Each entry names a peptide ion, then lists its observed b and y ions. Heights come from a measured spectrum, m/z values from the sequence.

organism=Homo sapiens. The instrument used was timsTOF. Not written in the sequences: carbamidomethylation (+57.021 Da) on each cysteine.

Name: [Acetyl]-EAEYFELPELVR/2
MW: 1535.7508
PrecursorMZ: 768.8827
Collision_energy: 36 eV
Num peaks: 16
243.098 20 b2
274.187 16 y2
372.140 86 b3
387.271 11 y3
516.314 6 y4
535.203 50 b4
613.367 78 y5
682.272 28 b5
726.451 26 y6
811.314 11 b6
855.493 100 y7
924.399 8 b7
1002.562 47 y8
1165.625 12 y9
1294.668 24 y10
1365.705 5 y11

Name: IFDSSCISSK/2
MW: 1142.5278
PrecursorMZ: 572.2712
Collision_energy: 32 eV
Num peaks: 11
261.160 90 b2
321.177 100 y3
434.261 22 y4
463.219 37 b4
594.292 31 y5
681.324 41 y6
710.281 33 b6
768.356 71 y7
883.383 69 y8
910.398 44 b8
1030.451 52 y9

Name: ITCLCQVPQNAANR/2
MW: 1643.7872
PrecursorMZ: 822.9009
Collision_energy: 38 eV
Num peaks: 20
289.162 14 y2
360.199 15 y3
375.170 25 b3
431.236 9 y4
488.254 13 b4
545.279 11 y5
648.284 7 b5
673.338 8 y6
770.390 100 y7
776.343 23 b6
869.459 6 y8
875.411 28 b7
972.464 6 b8
997.517 11 y9
1100.523 4 b9
1157.548 10 y10
1214.566 4 b10
1270.632 13 y11
1356.640 12 b12
1430.663 3 y12

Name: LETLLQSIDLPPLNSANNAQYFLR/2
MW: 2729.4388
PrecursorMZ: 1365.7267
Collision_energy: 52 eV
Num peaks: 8
288.203 36 y2
598.335 32 y4
698.408 43 b6
785.440 27 b7
797.430 67 y6
898.524 100 b8
1013.551 42 b9
1126.635 43 b10

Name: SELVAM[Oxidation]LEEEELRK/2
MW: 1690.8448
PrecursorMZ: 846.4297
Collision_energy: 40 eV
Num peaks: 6
330.166 100 b3
674.383 54 y5
889.434 54 b8
1192.588 44 y9
1263.625 57 y10
1362.693 72 y11

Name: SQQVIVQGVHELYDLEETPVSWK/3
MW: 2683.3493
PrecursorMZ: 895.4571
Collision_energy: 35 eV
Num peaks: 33
216.098 67 b2
333.192 71 y2
344.156 92 b3
420.224 92 y3
443.225 81 b4
519.293 49 y4
556.309 49 b5
616.345 61 y5
655.377 87 b6
659.859 84 b12++
717.393 58 y6
741.391 73 b13++
783.436 79 b7
798.904 41 b14++
840.457 76 b8
846.436 43 y7
855.446 48 b15++
873.423 100 y14++
919.968 75 b16++
939.526 56 b9
951.468 54 y16++
975.478 20 y8
984.489 83 b17++
1015.497 68 y17++
1035.013 51 b18++
1065.031 89 y18++
1088.562 29 y9
1121.573 63 y19++
1171.107 67 y20++
1203.589 40 y10
1235.137 67 y21++
1366.652 55 y11
1481.775 45 b13

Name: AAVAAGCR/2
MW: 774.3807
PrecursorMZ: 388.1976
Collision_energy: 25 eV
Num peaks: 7
242.150 42 b3
313.187 17 b4
392.171 49 y3
463.208 49 y4
534.245 100 y5
633.314 45 y6
704.351 22 y7

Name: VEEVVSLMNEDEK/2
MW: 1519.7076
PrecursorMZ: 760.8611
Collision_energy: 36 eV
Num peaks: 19
229.118 33 b2
358.161 100 b3
391.182 28 y3
457.229 73 b4
520.225 13 y4
556.298 34 b5
634.268 36 y5
643.330 31 b6
756.414 17 b7
765.308 59 y6
878.392 29 y7
965.424 99 y8
1001.497 22 b9
1064.493 31 y9
1130.540 11 b10
1163.561 13 y10
1245.567 12 b11
1292.604 14 y11
1421.646 13 y12

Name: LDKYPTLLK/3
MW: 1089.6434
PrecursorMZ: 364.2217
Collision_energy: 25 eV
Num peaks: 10
229.118 89 b2
260.197 89 y2
357.213 41 b3
431.773 100 y7++
474.329 64 y4
489.287 62 y8++
520.277 58 b4
571.381 61 y5
718.377 42 b6
734.445 47 y6

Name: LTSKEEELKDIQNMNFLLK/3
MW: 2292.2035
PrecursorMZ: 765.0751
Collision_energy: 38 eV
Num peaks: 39
215.139 50 b2
260.197 34 y2
373.281 32 y3
383.220 69 y6++
504.271 60 y8++
520.349 29 y4
529.790 44 b9++
559.309 37 b5
560.813 64 y9++
587.304 100 b10++
618.326 28 y10++
634.392 49 y5
643.846 48 b11++
682.374 47 y11++
688.351 41 b6
707.875 49 b12++
738.916 58 y12++
764.896 88 b13++
765.433 30 y6
817.394 34 b7
830.417 52 b14++
867.958 34 y14++
879.476 60 y7
887.438 37 b15++
930.478 26 b8
932.480 61 y15++
960.972 48 b16++
996.527 53 y16++
1007.534 74 y8
1017.514 64 b17++
1040.043 55 y17++
1058.573 23 b9
1074.056 27 b18++
1090.567 28 y18++
1120.618 23 y9
1173.600 50 b10
1235.645 61 y10
1286.684 15 b11
1363.740 32 y11

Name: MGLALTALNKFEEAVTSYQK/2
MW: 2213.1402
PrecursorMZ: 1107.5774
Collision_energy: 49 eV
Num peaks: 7
486.274 55 b5
525.267 52 y4
626.314 87 y5
658.359 100 b7
925.463 45 y8
1160.650 37 b11
1443.711 45 y12

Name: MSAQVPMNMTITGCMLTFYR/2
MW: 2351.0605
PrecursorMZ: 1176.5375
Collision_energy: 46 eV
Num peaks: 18
290.117 89 b3
418.175 62 b4
485.251 98 y3
517.244 100 b5
586.298 66 y4
614.297 54 b6
699.382 36 y5
745.337 60 b7
830.423 50 y6
859.380 46 b8
990.421 31 b9
990.454 52 y7
1047.475 60 y8
1148.523 57 y9
1204.552 38 b11
1261.607 40 y10
1362.654 30 y11
1653.693 20 b15

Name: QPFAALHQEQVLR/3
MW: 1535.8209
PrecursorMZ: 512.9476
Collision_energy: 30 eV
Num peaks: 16
288.203 50 y2
387.271 42 y3
447.235 18 b8++
455.249 65 y7++
511.791 100 y8++
515.330 42 y4
547.309 52 y9++
582.828 67 y10++
644.373 83 y5
656.362 44 y11++
765.404 61 b7
772.431 88 y6
893.463 15 b8
909.490 43 y7
1022.574 13 y8
1093.611 28 y9